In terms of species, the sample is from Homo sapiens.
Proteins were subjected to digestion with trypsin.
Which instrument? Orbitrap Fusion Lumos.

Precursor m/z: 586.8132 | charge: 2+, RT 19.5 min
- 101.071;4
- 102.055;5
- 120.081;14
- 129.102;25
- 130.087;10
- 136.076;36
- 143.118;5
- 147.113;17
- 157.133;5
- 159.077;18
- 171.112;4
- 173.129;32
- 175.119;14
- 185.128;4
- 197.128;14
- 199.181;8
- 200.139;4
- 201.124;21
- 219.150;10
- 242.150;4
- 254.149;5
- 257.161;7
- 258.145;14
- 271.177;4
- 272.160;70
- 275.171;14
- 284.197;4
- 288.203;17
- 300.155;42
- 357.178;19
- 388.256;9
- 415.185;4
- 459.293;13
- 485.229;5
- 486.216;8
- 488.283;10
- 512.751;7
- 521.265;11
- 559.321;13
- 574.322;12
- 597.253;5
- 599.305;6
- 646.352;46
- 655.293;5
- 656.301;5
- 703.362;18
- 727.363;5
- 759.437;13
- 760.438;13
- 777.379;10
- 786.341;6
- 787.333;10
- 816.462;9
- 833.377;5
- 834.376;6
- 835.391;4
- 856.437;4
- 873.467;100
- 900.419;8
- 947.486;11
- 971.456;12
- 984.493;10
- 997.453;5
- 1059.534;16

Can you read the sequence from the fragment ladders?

Precursor record: m/z 586.8132 | charge 2+ | neutral mass 1171.612 Da.

The y ions, taken from the C-terminus, build up from water plus a proton (19.018):
y1 147.113: +128.095 = K
y2 275.171: +128.058 = Q
y3 388.256: +113.085 = L/I
y4 459.293: +71.037 = A
y5 574.322: +115.029 = D
y6 703.362: +129.040 = E
y8 873.467: +170.105 = a mass that would fit A + V, or G + L/I
y9 1059.534: +186.067 = E(+57.02)
Last y -> MH+ (whole peptide): 113.09 = L/I

Stepping through the b ions from the N-terminus, beginning from a proton (1.007):
b2 300.155: +299.148 = a mass that would fit L/I + W
b3 357.178: +57.023 = G
b5 599.305: +242.127 = a mass that would fit E + L/I, or K + N

From b 357.178, y 703.362 and the neutral mass: 113.09 = L/I

We match the spectrum to LE[Carbamidomethyl]GLEDALQK, calculated mass 1171.608 Da. Telling L from I takes more than these masses.

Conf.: fairly high
Matched peaks: 101.071 imm Q; 102.055 imm E; 129.102 y1-H2O; 130.087 y1-NH3; 143.118 GL-CO internal; 147.113 y1; 157.133 AL-CO internal; 171.112 GL internal; 185.128 AL internal; 242.150 LQ internal; 257.161 y2-H2O; 258.145 y2-NH3; 272.160 a2; 275.171 y2; 300.155 b2; 357.178 b3; 388.256 y3; 415.185 GLED internal; 459.293 y4; 521.265 y9-H2O(2+); 574.322 y5; 599.305 b5; 703.362 y6; 856.437 y8-NH3; 873.467 y8; 1059.534 y9